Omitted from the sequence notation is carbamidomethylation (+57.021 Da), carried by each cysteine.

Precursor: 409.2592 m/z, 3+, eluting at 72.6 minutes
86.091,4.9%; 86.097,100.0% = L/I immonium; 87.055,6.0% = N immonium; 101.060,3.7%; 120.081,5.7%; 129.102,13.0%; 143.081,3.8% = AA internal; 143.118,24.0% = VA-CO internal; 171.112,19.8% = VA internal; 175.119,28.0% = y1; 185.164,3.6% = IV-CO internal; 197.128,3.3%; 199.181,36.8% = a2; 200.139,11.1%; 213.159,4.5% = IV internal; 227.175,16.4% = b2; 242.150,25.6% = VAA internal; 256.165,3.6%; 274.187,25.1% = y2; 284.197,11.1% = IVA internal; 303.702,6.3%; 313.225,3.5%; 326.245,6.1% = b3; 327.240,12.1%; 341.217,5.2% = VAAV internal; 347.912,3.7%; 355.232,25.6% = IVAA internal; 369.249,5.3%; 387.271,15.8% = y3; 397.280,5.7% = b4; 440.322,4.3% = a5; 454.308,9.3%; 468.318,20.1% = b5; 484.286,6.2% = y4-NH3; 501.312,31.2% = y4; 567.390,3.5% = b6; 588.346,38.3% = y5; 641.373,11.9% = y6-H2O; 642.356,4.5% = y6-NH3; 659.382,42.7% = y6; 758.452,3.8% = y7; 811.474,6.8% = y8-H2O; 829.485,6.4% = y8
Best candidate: IIVAAVASNLVR (very strong)
PTMs: none
Error: +0.3 ppm
Share of listed intensity explained: 86%
Bonds covered: 10 of 11
Protein's organism: Streptococcus mutans

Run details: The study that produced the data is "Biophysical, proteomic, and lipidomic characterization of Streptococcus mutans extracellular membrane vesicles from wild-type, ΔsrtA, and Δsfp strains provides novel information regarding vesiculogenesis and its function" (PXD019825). Taxonomy: Streptococcus mutans serotype C. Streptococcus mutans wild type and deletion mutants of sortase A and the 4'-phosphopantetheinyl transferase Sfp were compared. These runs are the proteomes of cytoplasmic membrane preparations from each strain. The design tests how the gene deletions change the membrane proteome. Recorded for this sample: material: cytoplasmic membrane; medium: Terleckyj defined medium; genotype: srtA deletion. The peptides result from digestion with trypsin. Tandem mass spectra were obtained on Q Exactive HF.